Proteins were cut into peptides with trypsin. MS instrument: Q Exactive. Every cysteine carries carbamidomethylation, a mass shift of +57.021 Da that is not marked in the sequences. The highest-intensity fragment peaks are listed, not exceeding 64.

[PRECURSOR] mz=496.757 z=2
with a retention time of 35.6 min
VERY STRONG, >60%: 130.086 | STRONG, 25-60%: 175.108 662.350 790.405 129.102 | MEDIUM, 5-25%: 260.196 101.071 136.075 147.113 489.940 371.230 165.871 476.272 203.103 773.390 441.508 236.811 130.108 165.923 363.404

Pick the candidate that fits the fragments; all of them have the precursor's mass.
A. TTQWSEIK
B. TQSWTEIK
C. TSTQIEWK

Choice A, TTQWSEIK.

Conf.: very strong
Assignments: 130.09 (y1-NH3+) | 175.11 (a2+) | 662.35 (y5+) | 790.41 (y6+) | 129.10 (y1-H2O+) | 260.20 (y2+) | 101.07 (imm Q) | 147.11 (y1+) | 371.23 (y3-H2O+) | 476.27 (y4+) | 203.10 (b2+) | 773.39 (y6-NH3+)